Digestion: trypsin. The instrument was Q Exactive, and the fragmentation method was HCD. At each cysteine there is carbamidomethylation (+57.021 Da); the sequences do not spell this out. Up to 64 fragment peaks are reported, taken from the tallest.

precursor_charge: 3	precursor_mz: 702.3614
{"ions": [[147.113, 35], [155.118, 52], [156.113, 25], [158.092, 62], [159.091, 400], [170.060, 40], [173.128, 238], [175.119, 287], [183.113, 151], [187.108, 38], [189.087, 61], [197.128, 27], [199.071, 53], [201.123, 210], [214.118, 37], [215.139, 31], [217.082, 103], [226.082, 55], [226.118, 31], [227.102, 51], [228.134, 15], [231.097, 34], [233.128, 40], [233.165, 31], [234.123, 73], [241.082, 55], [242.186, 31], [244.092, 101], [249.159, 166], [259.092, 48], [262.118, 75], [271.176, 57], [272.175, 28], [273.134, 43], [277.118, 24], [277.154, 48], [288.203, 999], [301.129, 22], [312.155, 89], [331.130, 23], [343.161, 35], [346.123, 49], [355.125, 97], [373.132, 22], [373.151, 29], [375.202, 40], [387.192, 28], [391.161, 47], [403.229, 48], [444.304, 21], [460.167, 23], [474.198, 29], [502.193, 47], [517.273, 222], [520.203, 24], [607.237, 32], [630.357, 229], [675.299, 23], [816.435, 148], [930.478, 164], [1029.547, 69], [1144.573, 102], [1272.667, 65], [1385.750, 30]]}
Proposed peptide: LSEENFLKDVNWLNDLR - very high
PTMs: none
Calculated mass: 2104.0589 Da
Share of listed intensity explained: 84%
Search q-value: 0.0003
Residues whose order the peaks leave open: L1-S2, E3-F6
Annotation:
y1 175.119
y2 288.203
y3 403.229
y4 517.273
y5 630.357
y6 816.435
y7 930.478
y8 1029.547
y9 1144.573
y10 1272.667
y11 1385.750
b2 201.123
y1-NH3 158.092
y2-NH3 271.176
b2-H2O 183.113
b3-H2O 312.155
a2 173.128
internal SE-CO 189.087
internal SE-H2O 199.071
internal VN 214.118
internal SE 217.082
internal EN-H2O 226.082
internal LN 228.134
internal EE-CO 231.097
internal NF-CO 234.123
internal EE-H2O 241.082
internal LK 242.186
internal EN 244.092
internal EE 259.092
internal NF 262.118
internal NW-CO 273.134
internal NW 301.129
internal LND 343.161
internal SEE 346.123
internal EEN-H2O 355.125
internal EEN 373.132
internal ENF-H2O 373.151
internal NFL 375.202
internal ENF 391.161
internal SEEN 460.167
internal EENF 520.203
immonium W 159.091